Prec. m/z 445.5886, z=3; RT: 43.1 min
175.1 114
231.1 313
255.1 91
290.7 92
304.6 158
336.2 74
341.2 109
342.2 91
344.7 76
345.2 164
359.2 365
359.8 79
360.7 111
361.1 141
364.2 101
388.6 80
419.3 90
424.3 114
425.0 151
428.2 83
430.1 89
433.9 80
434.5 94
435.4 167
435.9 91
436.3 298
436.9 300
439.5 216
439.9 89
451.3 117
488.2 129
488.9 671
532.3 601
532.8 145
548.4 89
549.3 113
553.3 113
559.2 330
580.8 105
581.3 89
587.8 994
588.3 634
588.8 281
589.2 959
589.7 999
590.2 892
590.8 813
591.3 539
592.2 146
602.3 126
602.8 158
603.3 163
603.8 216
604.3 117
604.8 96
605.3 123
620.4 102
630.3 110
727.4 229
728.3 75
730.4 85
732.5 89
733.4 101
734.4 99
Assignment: [+304.2071]-RFPAAESPR
Match probability: 0.99
Modifications: a TMTpro tag on the N-terminus | Calculated monoisotopic mass: 1333.7427 Da | Bond coverage: 8 of 8 | Protein match: Nucleotide pyrophosphohydrolase (KY5_6095, A0A291QI42) | Protein's organism: Streptomyces formicae | Precursor neutral mass: 1333.744 Da | Order taken from the database: none
Peak assignments:
y1 +R 175.1
y3 +SP 359.2
y4 +E 488.2
y5 +A 559.2
y6 +A 630.3
y7 +P 727.4
y7++ 364.2
b1++ +[+304.2071]-R 231.1
b4++ +FPA 388.6
b5++ +A 424.3
b6++ +E 488.9
b7++ +S 532.3
b8++ +P 580.8
parent-H2O+++ 439.9
y7 13C 728.3

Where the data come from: The sample comes from Streptomyces formicae. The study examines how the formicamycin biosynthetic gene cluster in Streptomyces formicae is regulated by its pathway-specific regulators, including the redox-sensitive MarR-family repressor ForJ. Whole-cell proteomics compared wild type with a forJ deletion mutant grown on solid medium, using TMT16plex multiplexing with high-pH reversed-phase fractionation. Sample details: material: whole-cell biomass; medium: SFM agar; time: 5 days growth. The peptides result from digestion with trypsin. Spectra were recorded on Orbitrap Eclipse using CID fragmentation. Expect fragment mass errors of up to 0.5 m/z.